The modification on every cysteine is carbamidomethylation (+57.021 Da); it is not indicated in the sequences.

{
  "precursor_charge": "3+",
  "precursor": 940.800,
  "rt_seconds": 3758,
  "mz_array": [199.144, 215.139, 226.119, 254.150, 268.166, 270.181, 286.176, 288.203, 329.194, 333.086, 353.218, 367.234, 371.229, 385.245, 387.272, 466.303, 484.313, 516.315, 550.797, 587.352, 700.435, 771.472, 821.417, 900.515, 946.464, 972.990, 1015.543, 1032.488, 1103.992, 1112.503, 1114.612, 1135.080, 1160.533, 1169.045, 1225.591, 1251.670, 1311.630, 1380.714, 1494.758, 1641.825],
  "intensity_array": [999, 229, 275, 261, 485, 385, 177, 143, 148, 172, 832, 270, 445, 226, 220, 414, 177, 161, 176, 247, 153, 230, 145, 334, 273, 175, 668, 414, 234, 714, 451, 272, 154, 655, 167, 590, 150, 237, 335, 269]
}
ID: VVATIICGDSYFNEHVDEALAEVLR
Confidence: high, 99%
Modified residues: only the fixed ones; Bond coverage: 20 of 24; From protein: Glycine reductase complex component B subunit gamma (Selenoprotein PB gamma) (COPRO5265_0224, B5Y746); Protein positions: 48-72
Assigned peaks:
199.144  b2
353.218  b4-H2O
1112.503  y19^2+
1015.543  y9
1169.045  y20^2+
1251.670  y11
268.166  int(ATI-H2O)
1114.612  y10
371.229  b4
1032.488  y18^2+
466.303  b5-H2O
270.181  b3
1494.758  y13
900.515  y8
946.464  y16^2+
1641.825  y14
587.352  y5
1380.714  y12
1103.992  y19-NH3^2+
771.472  y7
215.139  int(TI)
385.245  int(VATI)
387.272  y3
286.176  int(ATI)
484.313  b5
333.086  int(CGD)
1225.591  y21^2+
516.315  y4
1160.533  y20-NH3^2+
700.435  y6
1311.630  y23^2+
821.417  y14^2+
288.203  y2

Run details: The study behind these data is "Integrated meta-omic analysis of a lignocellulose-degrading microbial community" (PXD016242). Sample conditions: organism: SEM1b microbial consortium (Ruminiclostridium thermocellum, Coprothermobacter proteolyticus, Methanothermobacter thermautotrophicus and others); material: cells from culture; medium: spruce cellulose medium; time: 23 h. Digestion enzyme: trypsin. Instrument: Q Exactive, HCD.